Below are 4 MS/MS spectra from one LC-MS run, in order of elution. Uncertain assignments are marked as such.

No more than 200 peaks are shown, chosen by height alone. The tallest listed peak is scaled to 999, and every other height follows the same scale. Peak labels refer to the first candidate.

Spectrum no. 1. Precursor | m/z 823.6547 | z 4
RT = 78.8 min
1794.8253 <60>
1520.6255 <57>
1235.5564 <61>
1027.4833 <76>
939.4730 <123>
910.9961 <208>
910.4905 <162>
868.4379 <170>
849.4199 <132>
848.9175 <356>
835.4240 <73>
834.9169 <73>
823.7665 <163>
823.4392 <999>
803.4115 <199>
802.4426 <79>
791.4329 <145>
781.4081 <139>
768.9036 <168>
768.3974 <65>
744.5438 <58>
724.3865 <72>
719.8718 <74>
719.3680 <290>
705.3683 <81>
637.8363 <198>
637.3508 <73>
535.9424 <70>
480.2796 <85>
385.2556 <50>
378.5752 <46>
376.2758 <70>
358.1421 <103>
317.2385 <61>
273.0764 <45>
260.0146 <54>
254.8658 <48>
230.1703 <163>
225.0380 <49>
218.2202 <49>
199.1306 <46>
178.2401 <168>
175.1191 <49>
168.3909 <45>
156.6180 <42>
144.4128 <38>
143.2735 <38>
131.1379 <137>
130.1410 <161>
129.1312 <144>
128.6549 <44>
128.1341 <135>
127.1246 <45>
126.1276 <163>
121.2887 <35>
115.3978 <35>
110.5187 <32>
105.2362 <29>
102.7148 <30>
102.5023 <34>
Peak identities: 126.1276 -> reporter, 127.1246 -> reporter, 128.1341 -> reporter, 129.1312 -> reporter, 130.1410 -> reporter, 131.1379 -> reporter, 230.1703 -> cleaved tag, 358.1421 -> internal PME, 376.2758 -> y1, 480.2796 -> b4(2+), 637.3508 -> y3, 637.8363 -> b7(2+), 719.3680 -> b8(2+), 719.8718 -> b8(2+) M+1, 724.3865 -> y4, 768.9036 -> b9(2+), 781.4081 -> y5, 848.9175 -> b10(2+), 849.4199 -> b10(2+) M+1, 868.4379 -> y6, 939.4730 -> y7, 1027.4833 -> b13(2+)
Sequences that fit:
1) (+229.16)-K(+229.16)QEDGEEYVC(+57.02)PMELGQASGSTC(+57.02)K(+229.16) isolated at M+1	0.99
Modified residues: a TMT 6/10/11-plex tag on the N-terminus, a TMT 6/10/11-plex tag on K1, carbamidomethylation on C10, carbamidomethylation on C22 and a TMT 6/10/11-plex tag on K23 | Monoisotopic mass: 3289.5874 Da | Share of listed intensity explained: 46% | Backbone bonds with an ion: 12 of 22 | Measured neutral mass: 3290.590 Da (M+1 peak)

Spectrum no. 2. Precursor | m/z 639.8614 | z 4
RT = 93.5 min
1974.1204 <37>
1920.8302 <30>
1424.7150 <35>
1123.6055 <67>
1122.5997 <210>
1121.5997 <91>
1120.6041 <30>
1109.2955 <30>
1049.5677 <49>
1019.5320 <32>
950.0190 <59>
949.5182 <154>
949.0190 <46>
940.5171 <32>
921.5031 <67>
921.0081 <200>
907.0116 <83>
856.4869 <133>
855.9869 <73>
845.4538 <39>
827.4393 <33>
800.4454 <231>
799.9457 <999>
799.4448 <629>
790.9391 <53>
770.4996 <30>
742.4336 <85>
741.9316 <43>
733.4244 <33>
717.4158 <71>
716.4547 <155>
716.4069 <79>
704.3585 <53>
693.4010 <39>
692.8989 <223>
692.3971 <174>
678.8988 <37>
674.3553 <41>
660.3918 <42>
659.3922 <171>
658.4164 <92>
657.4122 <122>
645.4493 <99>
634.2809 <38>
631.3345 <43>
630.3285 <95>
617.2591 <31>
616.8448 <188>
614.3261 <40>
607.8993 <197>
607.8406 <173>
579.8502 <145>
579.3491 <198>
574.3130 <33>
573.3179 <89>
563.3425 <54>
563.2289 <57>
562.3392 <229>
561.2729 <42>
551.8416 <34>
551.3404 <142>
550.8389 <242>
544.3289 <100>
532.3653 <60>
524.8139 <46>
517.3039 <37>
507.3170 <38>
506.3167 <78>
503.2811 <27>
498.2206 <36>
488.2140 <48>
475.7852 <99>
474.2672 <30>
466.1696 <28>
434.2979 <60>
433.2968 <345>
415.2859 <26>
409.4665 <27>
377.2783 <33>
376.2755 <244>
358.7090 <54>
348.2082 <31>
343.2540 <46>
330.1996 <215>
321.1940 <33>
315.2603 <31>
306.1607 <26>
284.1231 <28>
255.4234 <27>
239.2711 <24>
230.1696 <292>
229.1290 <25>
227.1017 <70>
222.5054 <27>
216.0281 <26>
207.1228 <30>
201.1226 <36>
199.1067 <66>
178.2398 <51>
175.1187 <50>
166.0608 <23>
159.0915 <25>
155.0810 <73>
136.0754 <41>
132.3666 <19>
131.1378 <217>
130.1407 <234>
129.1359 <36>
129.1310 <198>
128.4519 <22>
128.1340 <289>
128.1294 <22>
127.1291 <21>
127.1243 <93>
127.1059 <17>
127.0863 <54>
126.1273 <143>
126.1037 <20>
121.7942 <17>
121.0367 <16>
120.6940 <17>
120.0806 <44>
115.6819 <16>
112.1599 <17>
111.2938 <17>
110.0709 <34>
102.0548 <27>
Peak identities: 102.0548 -> Imm-E, 126.1273 -> reporter, 127.1243 -> reporter, 127.1291 -> reporter, 128.1294 -> reporter, 128.1340 -> reporter, 129.1310 -> reporter, 129.1359 -> reporter, 130.1407 -> reporter, 131.1378 -> reporter, 230.1696 -> cleaved tag, 284.1231 -> internal GPE, 321.1940 -> y4-H2O(2+), 330.1996 -> y4(2+), 358.7090 -> y5(2+), 376.2755 -> y1, 377.2783 -> y1 M+1, 415.2859 -> y2-H2O, 433.2968 -> y2, 434.2979 -> y2 M+1, 544.3289 -> y3-H2O, 550.8389 -> b6(2+), 551.3404 -> b6(2+) M+1, 551.8416 -> b6(2+) M+2, 562.3392 -> y3, 563.3425 -> y3 M+1, 579.3491 -> b7(2+), 579.8502 -> b7(2+) M+1, 630.3285 -> b4, 631.3345 -> b4 M+1, 659.3922 -> y4, 660.3918 -> y4 M+1, 692.3971 -> b9(2+), 692.8989 -> b9(2+) M+1, 693.4010 -> b9(2+) M+2, 716.4069 -> y5, 717.4158 -> y5 M+1, 733.4244 -> b10-NH3(2+), 741.9316 -> b10(2+), 742.4336 -> b10(2+) M+1, 790.9391 -> b11-NH3(2+), 799.4448 -> b11(2+), 799.9457 -> b11(2+) M+1, 800.4454 -> b11(2+) M+2, 827.4393 -> y6-H2O, 845.4538 -> y6, 855.9869 -> b12(2+), 856.4869 -> b12(2+) M+1, 907.0116 -> y13(2+), 949.0190 -> b14(2+), 949.5182 -> b14(2+) M+1, 950.0190 -> b14(2+) M+2, 1049.5677 -> y16(2+)
Sequences that fit:
1) (+229.16)-VEGDLK(+229.16)GPEVDIEGPEGK(+229.16) isolated at M+1	0.99
Modified residues: a TMT 6/10/11-plex tag on the N-terminus, a TMT 6/10/11-plex tag on K6 and a TMT 6/10/11-plex tag on K18 | Monoisotopic mass: 2554.4099 Da | Share of listed intensity explained: 65% | Backbone bonds with an ion: 14 of 17 | Measured neutral mass: 2555.416 Da (M+1 peak)

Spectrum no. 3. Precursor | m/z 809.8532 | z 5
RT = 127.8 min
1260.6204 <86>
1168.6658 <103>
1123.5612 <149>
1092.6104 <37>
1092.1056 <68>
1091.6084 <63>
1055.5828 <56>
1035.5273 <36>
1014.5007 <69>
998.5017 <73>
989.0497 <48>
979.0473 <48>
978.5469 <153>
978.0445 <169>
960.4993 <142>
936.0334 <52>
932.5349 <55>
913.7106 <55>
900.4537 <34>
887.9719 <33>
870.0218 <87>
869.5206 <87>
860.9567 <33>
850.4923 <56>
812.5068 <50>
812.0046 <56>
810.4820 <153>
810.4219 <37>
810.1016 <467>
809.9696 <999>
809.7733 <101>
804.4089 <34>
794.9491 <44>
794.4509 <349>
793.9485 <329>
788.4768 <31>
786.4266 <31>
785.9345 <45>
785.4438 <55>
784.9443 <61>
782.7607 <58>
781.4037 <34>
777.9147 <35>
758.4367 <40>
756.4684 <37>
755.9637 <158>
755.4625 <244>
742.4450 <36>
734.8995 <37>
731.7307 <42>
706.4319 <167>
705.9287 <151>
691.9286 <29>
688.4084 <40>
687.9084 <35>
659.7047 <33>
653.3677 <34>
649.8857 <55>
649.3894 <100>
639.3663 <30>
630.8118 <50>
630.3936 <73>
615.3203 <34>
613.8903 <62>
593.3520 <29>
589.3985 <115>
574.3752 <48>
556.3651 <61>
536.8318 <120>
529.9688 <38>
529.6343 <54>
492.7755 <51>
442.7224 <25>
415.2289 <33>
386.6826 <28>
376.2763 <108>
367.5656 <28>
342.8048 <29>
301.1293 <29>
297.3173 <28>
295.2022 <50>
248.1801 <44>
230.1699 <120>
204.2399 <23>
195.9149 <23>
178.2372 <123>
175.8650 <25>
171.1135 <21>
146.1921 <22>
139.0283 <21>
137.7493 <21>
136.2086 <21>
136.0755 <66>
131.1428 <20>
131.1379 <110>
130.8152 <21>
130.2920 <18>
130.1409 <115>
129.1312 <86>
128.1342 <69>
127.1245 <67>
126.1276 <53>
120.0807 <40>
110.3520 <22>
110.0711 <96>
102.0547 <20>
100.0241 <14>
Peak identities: 102.0547 -> Imm-E, 126.1276 -> reporter, 127.1245 -> reporter, 128.1342 -> reporter, 129.1312 -> reporter, 130.1409 -> reporter, 131.1379 -> reporter, 131.1428 -> reporter, 136.0755 -> Imm-Y, 171.1135 -> internal GI, 230.1699 -> cleaved tag, 295.2022 -> y3(2+), 376.2763 -> y1, 529.6343 -> y10(3+), 529.9688 -> y10(3+) M+1, 536.8318 -> b5(2+), 556.3651 -> internal TK(+229.16)P, 589.3985 -> y3, 630.3936 -> y7(2+), 649.3894 -> b8(2+), 649.8857 -> b8(2+) M+1, 659.7047 -> y13(3+), 687.9084 -> y8(2+), 688.4084 -> y8(2+) M+1, 705.9287 -> b9(2+), 706.4319 -> b9(2+) M+1, 755.4625 -> b10(2+), 755.9637 -> b10(2+) M+1, 756.4684 -> b10(2+) M+2, 784.9443 -> y10-H2O(2+), 785.4438 -> y10-H2O(2+) M+1, 793.9485 -> y10(2+), 794.4509 -> y10(2+) M+1, 794.9491 -> y10(2+) M+2, 812.0046 -> b11(2+), 812.5068 -> b11(2+) M+1, 850.4923 -> y11(2+), 869.5206 -> b12(2+), 870.0218 -> b12(2+) M+1, 978.0445 -> b14(2+), 978.5469 -> b14(2+) M+1, 979.0473 -> b14(2+) M+2, 989.0497 -> y13(2+), 1091.6084 -> b16(2+), 1092.1056 -> b16(2+) M+1, 1092.6104 -> b16(2+) M+2
Sequences that fit:
1) (+229.16)-GEWIK(+229.16)PGAIVIDC(+57.02)GINYIPDDTK(+229.16)PN(+0.98)GRK(+229.16) isolated at M+1	0.80
Measured neutral mass: 4044.230 Da (M+1 peak)

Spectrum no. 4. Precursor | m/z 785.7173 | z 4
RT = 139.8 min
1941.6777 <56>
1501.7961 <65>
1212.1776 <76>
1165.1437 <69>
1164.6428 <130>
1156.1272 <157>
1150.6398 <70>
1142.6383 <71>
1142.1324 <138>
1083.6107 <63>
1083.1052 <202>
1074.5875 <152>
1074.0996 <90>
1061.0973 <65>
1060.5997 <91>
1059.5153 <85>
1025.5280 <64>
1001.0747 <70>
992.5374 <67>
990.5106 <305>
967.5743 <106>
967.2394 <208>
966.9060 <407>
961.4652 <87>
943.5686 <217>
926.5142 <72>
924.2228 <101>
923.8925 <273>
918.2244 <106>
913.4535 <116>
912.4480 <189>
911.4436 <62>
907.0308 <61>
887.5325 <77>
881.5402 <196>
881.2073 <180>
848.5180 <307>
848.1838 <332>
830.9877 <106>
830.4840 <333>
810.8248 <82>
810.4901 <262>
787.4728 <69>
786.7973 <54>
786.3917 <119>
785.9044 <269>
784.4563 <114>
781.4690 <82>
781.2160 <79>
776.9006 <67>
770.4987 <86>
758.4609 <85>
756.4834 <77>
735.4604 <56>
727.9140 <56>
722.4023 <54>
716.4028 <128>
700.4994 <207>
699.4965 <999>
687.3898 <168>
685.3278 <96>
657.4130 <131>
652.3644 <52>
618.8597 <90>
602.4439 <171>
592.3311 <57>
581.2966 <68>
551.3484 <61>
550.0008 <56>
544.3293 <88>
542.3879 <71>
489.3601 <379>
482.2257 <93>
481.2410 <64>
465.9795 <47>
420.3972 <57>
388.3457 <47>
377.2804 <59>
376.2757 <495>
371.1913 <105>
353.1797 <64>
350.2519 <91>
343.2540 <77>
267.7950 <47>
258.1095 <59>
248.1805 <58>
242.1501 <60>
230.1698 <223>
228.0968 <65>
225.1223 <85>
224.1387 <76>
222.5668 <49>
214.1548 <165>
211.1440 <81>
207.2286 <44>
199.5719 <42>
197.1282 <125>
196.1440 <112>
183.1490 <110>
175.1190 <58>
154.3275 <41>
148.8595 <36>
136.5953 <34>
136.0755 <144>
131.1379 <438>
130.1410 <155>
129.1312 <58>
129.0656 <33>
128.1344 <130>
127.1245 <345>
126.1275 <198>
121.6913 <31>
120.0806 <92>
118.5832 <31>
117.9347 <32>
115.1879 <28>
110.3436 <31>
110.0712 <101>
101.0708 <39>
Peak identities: 101.0708 -> a1, 126.1275 -> reporter, 127.1245 -> reporter, 128.1344 -> reporter, 129.1312 -> reporter, 130.1410 -> reporter, 131.1379 -> reporter, 136.0755 -> Imm-Y, 183.1490 -> internal LP-CO, 211.1440 -> internal LP, 214.1548 -> a2, 224.1387 -> b2-H2O, 225.1223 -> b2-NH3, 230.1698 -> cleaved tag, 242.1501 -> b2, 258.1095 -> internal EQ, 350.2519 -> y4(2+), 353.1797 -> b3-H2O, 371.1913 -> b3, 376.2757 -> y1, 377.2804 -> y1 M+1, 481.2410 -> b4-H2O, 482.2257 -> b4-NH3, 489.3601 -> y2, 542.3879 -> internal IAK(+229.16), 544.3293 -> internal AK(+229.16)D, 581.2966 -> b5-NH3, 602.4439 -> y3, 618.8597 -> b9-H2O(2+), 657.4130 -> internal IAK(+229.16)D, 685.3278 -> internal PSRDTQ, 699.4965 -> y4, 700.4994 -> y4 M+1, 722.4023 -> b17(3+), 781.2160 -> parent-H2O(4+), 781.4690 -> parent-H2O(4+) M+1, 810.4901 -> y17(3+), 810.8248 -> y17(3+) M+1, 830.4840 -> y12(2+), 830.9877 -> y12(2+) M+1, 848.1838 -> y18(3+), 848.5180 -> y18(3+) M+1, 881.2073 -> y19(3+), 881.5402 -> y19(3+) M+1, 923.8925 -> y20(3+), 924.2228 -> y20(3+) M+1, 943.5686 -> y14(2+), 966.9060 -> y21(3+), 967.2394 -> y21(3+) M+1, 967.5743 -> y21(3+) M+2, 1001.0747 -> y15(2+), 1074.0996 -> b17-H2O(2+), 1074.5875 -> b17-NH3(2+), 1083.1052 -> b17(2+), 1083.6107 -> b17(2+) M+1, 1156.1272 -> b18-NH3(2+), 1164.6428 -> b18(2+), 1165.1437 -> b18(2+) M+1, 1212.1776 -> b19-H2O(2+)
Sequences that fit:
1) QLEQVIAK(+229.16)DLLPSRDTQYLPLLK(+229.16)	0.99
Modified residues: a TMT 6/10/11-plex tag on K8 and a TMT 6/10/11-plex tag on K23 | Monoisotopic mass: 3138.8422 Da | Share of listed intensity explained: 68% | Backbone bonds with an ion: 14 of 22 | Measured neutral mass: 3138.840 Da

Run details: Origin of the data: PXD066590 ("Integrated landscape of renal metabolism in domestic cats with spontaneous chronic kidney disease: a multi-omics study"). organism=Felis catus. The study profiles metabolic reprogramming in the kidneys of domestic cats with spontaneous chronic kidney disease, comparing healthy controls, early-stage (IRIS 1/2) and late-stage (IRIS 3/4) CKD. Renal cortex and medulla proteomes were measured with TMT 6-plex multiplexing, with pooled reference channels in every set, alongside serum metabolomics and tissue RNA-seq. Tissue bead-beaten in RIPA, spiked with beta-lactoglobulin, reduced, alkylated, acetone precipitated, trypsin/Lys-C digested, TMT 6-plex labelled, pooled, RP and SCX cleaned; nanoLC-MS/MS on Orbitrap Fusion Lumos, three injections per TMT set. Sample conditions: material: kidney medulla. The protein sample was treated with trypsin for digestion. The instrument in this experiment was Orbitrap Fusion Lumos.